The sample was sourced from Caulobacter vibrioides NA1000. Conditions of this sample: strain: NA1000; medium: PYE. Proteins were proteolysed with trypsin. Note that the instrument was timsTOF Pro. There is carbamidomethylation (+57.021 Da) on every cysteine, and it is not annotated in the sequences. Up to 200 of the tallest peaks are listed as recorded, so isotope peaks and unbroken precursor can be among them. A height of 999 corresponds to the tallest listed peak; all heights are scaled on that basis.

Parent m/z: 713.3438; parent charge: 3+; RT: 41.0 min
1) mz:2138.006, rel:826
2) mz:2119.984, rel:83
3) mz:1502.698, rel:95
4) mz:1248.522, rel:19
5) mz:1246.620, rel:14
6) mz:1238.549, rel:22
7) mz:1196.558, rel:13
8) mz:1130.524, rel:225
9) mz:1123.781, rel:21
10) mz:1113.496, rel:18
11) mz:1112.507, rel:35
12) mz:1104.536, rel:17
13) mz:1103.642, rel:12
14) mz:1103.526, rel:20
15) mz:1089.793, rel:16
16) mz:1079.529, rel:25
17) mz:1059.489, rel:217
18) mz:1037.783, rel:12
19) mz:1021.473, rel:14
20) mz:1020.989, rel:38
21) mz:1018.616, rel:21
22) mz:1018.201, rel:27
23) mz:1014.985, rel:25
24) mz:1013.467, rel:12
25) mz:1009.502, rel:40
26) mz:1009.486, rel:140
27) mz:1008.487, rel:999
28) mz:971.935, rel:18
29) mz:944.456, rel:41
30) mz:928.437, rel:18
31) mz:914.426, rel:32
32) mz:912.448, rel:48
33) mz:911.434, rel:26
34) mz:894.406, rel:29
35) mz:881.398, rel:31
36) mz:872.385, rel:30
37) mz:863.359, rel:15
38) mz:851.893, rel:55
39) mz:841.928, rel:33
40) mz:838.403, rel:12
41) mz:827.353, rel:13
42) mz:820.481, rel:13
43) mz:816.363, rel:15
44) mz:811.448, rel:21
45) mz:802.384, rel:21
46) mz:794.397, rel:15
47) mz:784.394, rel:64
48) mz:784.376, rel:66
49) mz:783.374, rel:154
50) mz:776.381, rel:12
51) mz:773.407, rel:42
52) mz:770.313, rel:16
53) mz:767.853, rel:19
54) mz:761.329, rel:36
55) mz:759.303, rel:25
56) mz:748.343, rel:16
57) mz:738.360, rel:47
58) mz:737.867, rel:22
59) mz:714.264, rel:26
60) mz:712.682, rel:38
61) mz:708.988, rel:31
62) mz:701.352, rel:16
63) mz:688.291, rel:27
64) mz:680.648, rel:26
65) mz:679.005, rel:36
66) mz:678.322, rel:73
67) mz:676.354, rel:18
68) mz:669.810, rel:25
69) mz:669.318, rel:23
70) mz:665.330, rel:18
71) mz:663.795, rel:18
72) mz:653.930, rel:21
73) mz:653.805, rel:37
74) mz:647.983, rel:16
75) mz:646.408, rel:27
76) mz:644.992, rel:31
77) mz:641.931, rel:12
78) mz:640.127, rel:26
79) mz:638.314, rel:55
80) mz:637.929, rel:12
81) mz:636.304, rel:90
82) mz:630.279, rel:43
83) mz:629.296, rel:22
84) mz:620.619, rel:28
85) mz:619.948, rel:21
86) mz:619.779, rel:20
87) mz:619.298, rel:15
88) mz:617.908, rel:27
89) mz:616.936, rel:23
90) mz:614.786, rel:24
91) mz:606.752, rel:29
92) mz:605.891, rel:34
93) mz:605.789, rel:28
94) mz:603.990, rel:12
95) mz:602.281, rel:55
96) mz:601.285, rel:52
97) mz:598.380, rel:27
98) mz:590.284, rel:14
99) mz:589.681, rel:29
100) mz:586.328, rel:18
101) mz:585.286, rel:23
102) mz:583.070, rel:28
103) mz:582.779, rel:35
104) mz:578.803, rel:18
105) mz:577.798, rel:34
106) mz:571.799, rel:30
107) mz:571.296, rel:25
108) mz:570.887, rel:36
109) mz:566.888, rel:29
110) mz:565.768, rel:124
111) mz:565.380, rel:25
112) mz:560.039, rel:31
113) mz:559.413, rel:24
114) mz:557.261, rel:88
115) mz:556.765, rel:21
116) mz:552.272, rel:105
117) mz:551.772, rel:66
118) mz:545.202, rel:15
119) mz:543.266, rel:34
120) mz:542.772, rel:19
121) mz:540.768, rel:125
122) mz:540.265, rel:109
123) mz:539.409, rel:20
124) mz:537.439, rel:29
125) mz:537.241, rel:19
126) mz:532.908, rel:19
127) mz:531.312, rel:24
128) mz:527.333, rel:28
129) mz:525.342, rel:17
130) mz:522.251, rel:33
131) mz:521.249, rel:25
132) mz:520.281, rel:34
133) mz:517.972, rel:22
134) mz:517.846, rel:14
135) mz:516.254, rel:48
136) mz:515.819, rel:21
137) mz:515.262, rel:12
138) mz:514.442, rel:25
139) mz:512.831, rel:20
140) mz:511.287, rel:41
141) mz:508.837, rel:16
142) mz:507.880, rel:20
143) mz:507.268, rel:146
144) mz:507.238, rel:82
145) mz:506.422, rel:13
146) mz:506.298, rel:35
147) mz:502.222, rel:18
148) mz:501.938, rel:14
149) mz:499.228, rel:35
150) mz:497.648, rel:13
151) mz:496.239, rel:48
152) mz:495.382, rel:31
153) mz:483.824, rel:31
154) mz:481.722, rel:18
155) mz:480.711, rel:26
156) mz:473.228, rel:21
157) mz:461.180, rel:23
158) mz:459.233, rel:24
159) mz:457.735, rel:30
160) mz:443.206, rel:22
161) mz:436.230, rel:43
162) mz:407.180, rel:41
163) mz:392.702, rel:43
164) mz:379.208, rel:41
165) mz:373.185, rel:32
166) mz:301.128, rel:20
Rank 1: VPNKFDGWDAPQFEAGGFR (almost certain, 99%)
Calculated mass: 2137.0017 Da | Precursor mass error: +3.7 ppm | Explained intensity: 52% | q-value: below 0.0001 | Measured neutral mass: 2137.010 Da
Peak assignments: 379.21 = y3 +GFR, 436.23 = y4 +G, 507.27 = y5 +A, 636.30 = y6 +E, 783.37 = y7 +F, 911.43 = y8 +Q, 1008.49 = y9 +P, 1079.53 = y10 +A, 540.27 = y10++, 914.43 = y16++, 586.33 = b5, 701.35 = b6 +D, 944.46 = b8 +GW, 1059.49 = b9 +D, 1130.52 = b10 +A, 565.77 = b10++, 678.32 = b12++ +PQ, 1502.70 = b13 +F, 851.89 = b15++ +EA, 894.41 = y8-NH3, 496.24 = y9-NH3++, 521.25 = b9-H2O++, 1112.51 = b10-H2O, 1113.50 = b10-NH3, 556.77 = b10-H2O++, 669.32 = b12-H2O++, 669.81 = b12-NH3++, 2138.01 = parent, 373.19 = int. PQF, 540.77 = y10++ M+1, 784.38 = y7 M+1, 1009.49 = y9 M+1